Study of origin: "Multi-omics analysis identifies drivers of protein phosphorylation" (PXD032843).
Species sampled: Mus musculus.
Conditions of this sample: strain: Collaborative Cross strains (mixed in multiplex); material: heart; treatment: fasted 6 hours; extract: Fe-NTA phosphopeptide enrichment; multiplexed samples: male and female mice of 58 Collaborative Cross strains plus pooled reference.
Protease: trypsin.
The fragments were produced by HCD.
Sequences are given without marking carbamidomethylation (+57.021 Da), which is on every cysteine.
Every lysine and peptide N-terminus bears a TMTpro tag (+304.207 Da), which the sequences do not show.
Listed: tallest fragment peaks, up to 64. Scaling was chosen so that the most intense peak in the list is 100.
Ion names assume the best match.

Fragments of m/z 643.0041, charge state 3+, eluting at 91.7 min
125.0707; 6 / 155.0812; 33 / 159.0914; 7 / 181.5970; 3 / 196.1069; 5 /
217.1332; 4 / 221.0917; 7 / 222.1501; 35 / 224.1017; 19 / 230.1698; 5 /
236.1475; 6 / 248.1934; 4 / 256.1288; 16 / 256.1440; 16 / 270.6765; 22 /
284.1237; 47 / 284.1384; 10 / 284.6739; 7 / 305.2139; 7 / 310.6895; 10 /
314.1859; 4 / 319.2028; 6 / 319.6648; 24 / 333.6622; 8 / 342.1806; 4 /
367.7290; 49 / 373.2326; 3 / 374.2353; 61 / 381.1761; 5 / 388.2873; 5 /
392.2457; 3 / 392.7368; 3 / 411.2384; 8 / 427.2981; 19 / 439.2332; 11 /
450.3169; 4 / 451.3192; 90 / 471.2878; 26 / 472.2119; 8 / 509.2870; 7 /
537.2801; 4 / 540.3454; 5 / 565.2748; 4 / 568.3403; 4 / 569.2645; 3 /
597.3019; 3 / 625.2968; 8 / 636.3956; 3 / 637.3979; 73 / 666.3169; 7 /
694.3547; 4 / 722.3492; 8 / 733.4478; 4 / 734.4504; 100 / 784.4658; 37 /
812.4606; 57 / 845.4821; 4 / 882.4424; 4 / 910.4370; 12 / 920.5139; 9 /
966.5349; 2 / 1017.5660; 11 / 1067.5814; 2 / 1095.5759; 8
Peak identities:
- 451.32: y1
- 637.40: y2
- 319.20: y2^2
- 734.45: y3
- 367.73: y3^2
- 920.51: y5
- 1017.57: y6
- 509.29: y6^2
- 472.21: b1
- 569.26: b2
- 666.32: b3
- 910.44: b5
- 310.69: y2-NH3^2
- 845.48: y4-H2O
- 471.29: b2-H3PO4
- 568.34: b3-H3PO4
- 812.46: b5-H3PO4
- 966.53: b7-H3PO4
- 1095.58: b8-H3PO4
- 882.44: a5
- 155.08: internal PG
- 256.14: internal PW-CO
- 284.12: internal PGE
- 284.14: internal PW
- 342.18: internal PPF
- 381.18: internal PGEP
- 439.23: internal PPPF
- 625.30: internal PPFPGE
- 159.09: Imm-W
- 305.21: whole tag
Possible peptides:
  S(ph)PPPFPGEPWK: 0.99
PTMs: phosphorylation on S1 | Chemical formula: C77[13C]14H134N15[15N]4O24P | Explained intensity: 64% | Backbone bonds with an ion: 8 of 10 | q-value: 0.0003 | Protein: Heat shock protein beta-8 (Hspb8, Q9JK92) | Organism: Mus musculus | Stretches of unproven order: P4-F5, G7-E8